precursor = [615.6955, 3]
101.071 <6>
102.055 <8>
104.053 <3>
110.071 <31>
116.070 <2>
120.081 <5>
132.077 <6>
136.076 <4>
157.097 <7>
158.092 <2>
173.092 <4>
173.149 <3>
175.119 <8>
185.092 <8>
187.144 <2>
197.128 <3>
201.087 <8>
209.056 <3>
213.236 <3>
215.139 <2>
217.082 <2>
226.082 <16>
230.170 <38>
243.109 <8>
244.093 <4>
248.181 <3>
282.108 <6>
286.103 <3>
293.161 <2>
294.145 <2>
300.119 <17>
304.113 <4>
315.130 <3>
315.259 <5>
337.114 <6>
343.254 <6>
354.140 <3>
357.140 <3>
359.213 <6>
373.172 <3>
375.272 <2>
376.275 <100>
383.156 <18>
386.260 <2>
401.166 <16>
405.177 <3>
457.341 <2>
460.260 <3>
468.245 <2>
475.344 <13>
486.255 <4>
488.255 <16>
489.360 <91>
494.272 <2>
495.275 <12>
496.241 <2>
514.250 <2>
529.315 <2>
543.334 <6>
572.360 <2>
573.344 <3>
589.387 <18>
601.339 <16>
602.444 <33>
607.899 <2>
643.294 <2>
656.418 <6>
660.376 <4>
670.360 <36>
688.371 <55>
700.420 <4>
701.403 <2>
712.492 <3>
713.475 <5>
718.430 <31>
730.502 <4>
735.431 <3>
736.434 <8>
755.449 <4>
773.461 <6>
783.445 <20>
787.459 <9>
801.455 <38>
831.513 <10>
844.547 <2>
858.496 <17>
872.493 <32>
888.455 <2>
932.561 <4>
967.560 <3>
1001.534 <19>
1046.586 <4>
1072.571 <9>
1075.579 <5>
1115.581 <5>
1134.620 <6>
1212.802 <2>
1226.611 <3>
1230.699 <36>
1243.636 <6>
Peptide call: [TMT6plex]-EELSLAENQLLK[TMT6plex]
Confidence: 99%
Modifications: a TMT 6/10/11-plex tag on the N-terminus and a TMT 6/10/11-plex tag on K12
Chemical formula: C76[13C]8H143N17[15N]2O26
Theoretical neutral mass: 1844.0661 Da
Intensity explained: 58%
Bonds covered: 11 of 11
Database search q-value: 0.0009
Protein: Mimecan (OGN, P20774)
Residues: 170-181
Order taken from the database: none
Peak annotations: 376.275 y1; 489.360 y2; 602.444 y3; 730.502 y4; 844.547 y5; 359.213 b1; 488.255 b2; 601.339 b3; 688.371 b4; 801.455 b5; 872.493 b6; 1001.534 b7; 1115.581 b8; 1243.636 b9; 712.492 y4-H2O; 713.475 y4-NH3; 735.431 y11-NH3^2; 670.360 b4-H2O; 783.445 b5-H2O; 1226.611 b9-NH3; 460.260 a2; 573.344 a3; 660.376 a4; 773.461 a5; 173.092 internal-AE-CO; 201.087 internal-AE; 226.082 internal-EN-H2O; 243.109 internal-NQ; 244.093 internal-EN; 315.130 internal-AEN; 101.071 imm(Q); 102.055 imm(E); 230.170 whole tag

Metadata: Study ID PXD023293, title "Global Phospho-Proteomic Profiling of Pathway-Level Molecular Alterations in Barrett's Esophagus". The sample comes from Homo sapiens. The sample: material: esophageal biopsy; multiplexed: Barrett's esophagus, paired adjacent normal and non-Barrett's control biopsies. The protease used was trypsin. The instrument was Q Exactive HF-X. These are deconvoluted peaks, so an ion of higher charge, the precursor included, can appear at its 1+ m/z.